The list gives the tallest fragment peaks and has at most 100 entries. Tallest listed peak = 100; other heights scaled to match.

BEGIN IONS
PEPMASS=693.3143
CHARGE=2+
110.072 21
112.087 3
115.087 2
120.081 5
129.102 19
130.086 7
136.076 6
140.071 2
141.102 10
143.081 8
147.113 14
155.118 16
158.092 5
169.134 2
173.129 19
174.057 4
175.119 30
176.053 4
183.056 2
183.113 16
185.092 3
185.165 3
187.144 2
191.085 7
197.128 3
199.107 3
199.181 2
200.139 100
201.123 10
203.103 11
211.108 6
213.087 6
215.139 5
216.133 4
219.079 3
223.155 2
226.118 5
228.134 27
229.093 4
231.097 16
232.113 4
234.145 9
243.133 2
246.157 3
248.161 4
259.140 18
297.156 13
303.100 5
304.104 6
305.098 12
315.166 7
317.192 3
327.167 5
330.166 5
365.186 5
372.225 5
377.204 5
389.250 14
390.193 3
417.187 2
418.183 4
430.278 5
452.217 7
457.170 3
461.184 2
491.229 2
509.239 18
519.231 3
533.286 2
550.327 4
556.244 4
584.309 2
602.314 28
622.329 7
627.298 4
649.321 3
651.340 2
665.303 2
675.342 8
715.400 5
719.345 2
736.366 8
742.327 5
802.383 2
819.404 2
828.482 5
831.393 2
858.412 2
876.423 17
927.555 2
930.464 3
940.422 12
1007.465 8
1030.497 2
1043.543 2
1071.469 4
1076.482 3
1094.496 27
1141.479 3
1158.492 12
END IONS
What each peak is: y1 +K 147.113, y2 +S 234.145, y3 +M 365.186, y4 +S 452.217, y5 +G 509.239, y6 +L 622.329, y7 +N 736.366, y9 +GM[Oxidation] 940.422, y10 +M 1071.469, y11 +S 1158.492, b2 +NI 228.134, b3 +S 315.166, y1-H2O 129.102, y1-NH3 130.086, y2-H2O 216.133, y5-H2O 491.229, y7-NH3 719.345, y8-CH4SO 819.404, y9-CH4SO 876.423, y10-CH4SO 1007.465, y11-CH4SO 1094.496, y11-NH3 1141.479, b2-NH3 211.108, b3-H2O 297.156, a2 200.139
Proposed sequence: NISMGM[Oxidation]NLGSMSK, 98%
PTMs: oxidation on M6 | Calculated monoisotopic mass: 1384.6149 Da | Precursor mass error: -0.6 ppm | Share of listed intensity explained: 43% | Bonds covered: 10 of 12 | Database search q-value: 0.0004

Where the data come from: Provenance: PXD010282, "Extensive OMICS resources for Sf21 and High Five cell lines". The study's record names Spodoptera frugiperda and Trichoplusia ni. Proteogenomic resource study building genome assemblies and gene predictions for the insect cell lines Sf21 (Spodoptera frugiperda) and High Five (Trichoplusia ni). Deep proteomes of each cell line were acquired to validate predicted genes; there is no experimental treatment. Sample details: strain: Sf21; material: cells; extract: tryptic peptides, high pH reversed-phase prefractionated; method: MaxQuant Andromeda peak list, HCD FTMS. Digestion enzyme: trypsin. The software merged each recognised isotope cluster into one peak at charge 1.